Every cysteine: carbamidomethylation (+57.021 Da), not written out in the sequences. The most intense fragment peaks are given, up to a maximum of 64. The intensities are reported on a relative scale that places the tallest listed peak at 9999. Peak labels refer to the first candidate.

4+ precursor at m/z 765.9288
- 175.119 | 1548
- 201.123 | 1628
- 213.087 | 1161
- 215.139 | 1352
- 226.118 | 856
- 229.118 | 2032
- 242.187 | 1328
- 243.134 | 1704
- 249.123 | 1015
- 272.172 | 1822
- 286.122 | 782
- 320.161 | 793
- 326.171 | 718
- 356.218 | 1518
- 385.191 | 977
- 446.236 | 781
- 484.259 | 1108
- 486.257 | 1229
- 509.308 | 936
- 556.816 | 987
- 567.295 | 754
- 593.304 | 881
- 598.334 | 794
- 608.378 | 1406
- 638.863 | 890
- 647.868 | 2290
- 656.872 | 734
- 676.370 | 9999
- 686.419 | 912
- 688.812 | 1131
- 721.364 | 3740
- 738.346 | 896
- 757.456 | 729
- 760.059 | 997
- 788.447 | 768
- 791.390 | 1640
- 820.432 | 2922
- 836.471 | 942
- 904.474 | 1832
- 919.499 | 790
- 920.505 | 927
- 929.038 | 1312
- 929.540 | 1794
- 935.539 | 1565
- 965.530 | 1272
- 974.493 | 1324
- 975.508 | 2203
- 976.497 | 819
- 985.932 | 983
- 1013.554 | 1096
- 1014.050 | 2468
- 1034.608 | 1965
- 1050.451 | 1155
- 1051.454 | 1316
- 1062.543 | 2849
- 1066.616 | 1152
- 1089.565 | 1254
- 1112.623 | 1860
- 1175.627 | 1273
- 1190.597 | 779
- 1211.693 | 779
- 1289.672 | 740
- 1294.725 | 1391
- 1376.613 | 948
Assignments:
- y1+ +R, 175.12
- y6+, 686.42
- y7+ +A, 757.46
- y15++, 788.45
- y18++ +PQE, 965.53
- y19++ +P, 1014.05
- y19+++, 676.37
- b6+, 608.38
- b8+ +PM, 836.47
- b9+ +V, 935.54
- b10+ +V, 1034.61
- b12-NH3+, 1211.69
- int PVQAL, 509.31
Best match: VPVQALPMVVPPQEPDKPPANVATTLPVR - strong, 90%
Mods: none; Elemental formula: C139H230N36O39S; Calculated mass: 3059.6842 Da; Mass error: +0.6 ppm; Cleavages seen: 9 of 28; Measured neutral mass: 3059.686 Da; Residues the ladder does not order: V1-L6, P7-M8, P12-E14, P15-V22, T24-V28

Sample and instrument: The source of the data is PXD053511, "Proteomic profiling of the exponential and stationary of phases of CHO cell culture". The origin of the sample is Cricetulus griseus. Sample conditions: strain: CHO-K1GS (non-antibody producing); material: cell pellet; medium: CD FortiCHO with 4 mM L-glutamine; treatment: cycloheximide before harvest; dose: 100 µg/ml for 5 min; time: 96 h (exponential phase). enzyme=trypsin. Fragmentation by HCD; spectra measured on Orbitrap Eclipse.